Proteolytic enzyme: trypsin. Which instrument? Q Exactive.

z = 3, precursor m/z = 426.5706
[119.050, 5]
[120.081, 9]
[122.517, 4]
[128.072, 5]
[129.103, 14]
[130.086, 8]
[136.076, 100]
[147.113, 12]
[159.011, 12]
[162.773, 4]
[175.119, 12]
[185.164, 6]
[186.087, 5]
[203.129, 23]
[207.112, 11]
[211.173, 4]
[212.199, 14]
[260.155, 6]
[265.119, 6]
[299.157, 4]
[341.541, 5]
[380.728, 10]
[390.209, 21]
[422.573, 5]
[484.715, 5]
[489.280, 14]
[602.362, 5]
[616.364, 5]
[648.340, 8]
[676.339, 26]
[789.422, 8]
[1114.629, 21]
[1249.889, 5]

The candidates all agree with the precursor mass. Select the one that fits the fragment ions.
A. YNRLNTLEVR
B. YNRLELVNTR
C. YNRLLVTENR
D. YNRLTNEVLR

Answer: B
Matches (b and y ions) = 2 for A, 7 for B, 2 for C and 3 for D.

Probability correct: 0.99
Marked peaks:
y1	175.119
y3	390.209
y4	489.280
y5	602.362
y9	1114.629
b5	676.339
b6	789.422
a5	648.340
imm. Y	136.076